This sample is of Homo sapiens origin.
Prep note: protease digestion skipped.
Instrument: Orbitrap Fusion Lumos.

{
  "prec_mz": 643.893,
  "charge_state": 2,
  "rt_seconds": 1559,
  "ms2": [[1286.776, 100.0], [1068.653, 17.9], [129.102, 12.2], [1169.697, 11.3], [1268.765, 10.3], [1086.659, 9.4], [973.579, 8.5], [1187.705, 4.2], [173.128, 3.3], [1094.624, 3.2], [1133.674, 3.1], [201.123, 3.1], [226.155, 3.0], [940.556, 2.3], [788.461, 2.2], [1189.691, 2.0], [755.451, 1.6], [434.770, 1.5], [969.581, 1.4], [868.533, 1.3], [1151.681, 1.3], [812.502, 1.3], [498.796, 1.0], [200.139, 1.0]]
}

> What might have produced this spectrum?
{"SLIGKKGQQKTV": "99%"}

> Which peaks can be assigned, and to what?
y7+ 788.461
y9+ 973.579
y10+ 1086.659
b2+ 201.123
b8+ 812.502
b9+ 940.556
b10+ 1068.653
b11+ 1169.697
b11-H2O+ 1151.681
a2+ 173.128
parent+ 1286.776

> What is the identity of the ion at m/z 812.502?
m/z 812.502: b8+, the first 8 residues (SLIGKKGQ), charge 1+.

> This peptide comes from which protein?
Histone H2A.Z (H2AZ1, P0C0S5), residues 117 to 128.